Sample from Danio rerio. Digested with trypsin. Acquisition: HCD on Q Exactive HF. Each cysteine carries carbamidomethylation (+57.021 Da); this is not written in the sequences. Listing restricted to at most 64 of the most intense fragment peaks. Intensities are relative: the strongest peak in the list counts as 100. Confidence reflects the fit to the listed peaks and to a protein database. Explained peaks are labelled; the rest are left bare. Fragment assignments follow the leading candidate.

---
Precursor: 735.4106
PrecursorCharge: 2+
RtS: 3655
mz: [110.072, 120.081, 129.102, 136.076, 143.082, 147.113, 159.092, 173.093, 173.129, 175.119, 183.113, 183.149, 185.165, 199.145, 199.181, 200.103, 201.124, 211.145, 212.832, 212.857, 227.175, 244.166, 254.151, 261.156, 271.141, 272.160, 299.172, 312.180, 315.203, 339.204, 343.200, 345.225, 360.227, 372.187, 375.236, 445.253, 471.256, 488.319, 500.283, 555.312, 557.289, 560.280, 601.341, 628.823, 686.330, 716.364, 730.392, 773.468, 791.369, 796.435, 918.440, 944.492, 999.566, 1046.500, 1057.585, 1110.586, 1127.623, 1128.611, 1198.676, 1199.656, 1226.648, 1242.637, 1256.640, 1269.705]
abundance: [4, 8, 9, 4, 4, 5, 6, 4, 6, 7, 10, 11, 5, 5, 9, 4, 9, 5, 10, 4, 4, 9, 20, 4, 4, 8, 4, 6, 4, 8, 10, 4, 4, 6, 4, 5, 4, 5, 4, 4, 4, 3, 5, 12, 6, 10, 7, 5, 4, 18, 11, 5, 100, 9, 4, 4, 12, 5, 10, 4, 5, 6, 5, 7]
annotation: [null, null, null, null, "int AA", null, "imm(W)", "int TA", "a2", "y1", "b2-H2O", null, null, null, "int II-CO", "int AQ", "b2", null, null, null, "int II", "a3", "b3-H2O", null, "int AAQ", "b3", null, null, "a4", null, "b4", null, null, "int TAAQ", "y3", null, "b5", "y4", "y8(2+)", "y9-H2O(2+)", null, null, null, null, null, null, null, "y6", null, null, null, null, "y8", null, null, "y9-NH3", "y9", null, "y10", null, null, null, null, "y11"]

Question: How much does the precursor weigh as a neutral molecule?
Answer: 1468.807 Da, obtained as 2 × (m/z − 1.00728).

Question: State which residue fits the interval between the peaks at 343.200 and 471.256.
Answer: Observed difference: 128.056. Matching residue: glutamine (Q). Residue mass: 128.059.

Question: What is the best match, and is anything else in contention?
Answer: VTAAQPEWVIISR
Probability: 0.99

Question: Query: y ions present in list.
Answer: y1, y3, y4, y6, y8, y9, y10 and y11.

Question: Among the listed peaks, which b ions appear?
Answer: b2, b3, b4 and b5.

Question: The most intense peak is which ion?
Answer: That's y8 at m/z 999.566, in other words the last 8 residues (PEWVIISR), charge 1+.